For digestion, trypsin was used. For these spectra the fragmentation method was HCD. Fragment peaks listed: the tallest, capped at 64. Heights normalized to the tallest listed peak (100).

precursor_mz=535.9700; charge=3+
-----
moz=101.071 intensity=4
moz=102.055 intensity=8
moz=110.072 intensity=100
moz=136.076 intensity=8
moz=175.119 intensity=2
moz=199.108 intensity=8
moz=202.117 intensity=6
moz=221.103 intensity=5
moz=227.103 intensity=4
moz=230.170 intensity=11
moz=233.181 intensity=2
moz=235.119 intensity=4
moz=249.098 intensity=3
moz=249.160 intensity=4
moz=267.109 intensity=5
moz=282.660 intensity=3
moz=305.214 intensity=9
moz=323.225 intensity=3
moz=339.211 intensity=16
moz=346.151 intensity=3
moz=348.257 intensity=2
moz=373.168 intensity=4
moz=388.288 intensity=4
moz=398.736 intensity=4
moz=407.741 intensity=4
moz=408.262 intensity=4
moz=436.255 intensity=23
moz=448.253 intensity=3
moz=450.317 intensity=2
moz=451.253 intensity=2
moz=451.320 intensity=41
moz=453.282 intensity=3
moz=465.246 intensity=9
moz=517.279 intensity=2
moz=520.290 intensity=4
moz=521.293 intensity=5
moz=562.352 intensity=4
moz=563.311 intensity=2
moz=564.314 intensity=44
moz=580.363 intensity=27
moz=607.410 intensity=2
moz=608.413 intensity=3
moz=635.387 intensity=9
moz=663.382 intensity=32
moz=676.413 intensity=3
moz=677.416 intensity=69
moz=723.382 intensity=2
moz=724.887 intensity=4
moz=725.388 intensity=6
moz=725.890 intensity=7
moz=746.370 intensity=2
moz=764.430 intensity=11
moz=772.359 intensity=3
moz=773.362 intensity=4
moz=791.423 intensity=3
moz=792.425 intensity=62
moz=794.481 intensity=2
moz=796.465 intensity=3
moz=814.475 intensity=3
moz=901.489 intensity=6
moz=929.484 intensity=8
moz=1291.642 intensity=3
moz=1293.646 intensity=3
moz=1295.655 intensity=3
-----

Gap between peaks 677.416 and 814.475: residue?
Observed 137.059, residue mass 137.059, matched to histidine (H).

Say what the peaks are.
mz,ion
110.072,Imm-H
677.416,y3
792.425,b4
564.314,b2
451.320,y1
663.382,b3
580.363,y2
436.255,b1
339.211,y3^2
764.430,a4
305.214,tag ion
635.387,a3
465.246,b5^2
102.055,Imm-E
929.484,b5
199.108,internal-PE-28
901.489,a5
267.109,internal-EH
398.736,y4-18^2
227.103,internal-PE
562.352,y2-18
407.741,y4^2
235.119,internal-HP
408.262,a1
101.071,Imm-Q
249.098,internal-EH-18
814.475,y4
796.465,y4-18

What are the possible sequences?
(tmtpro)-MQVEHPEK(tmtpro) (99%)

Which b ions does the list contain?
b1, b2, b3, b4 and b5.

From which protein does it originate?
Procollagen galactosyltransferase 1 (COLGALT1, Q8NBJ5, Homo sapiens), residues 472 to 479.

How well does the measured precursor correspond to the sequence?
Against the calculated m/z of 535.9687, the error is +2.5 ppm.

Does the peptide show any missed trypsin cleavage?
No missed sites.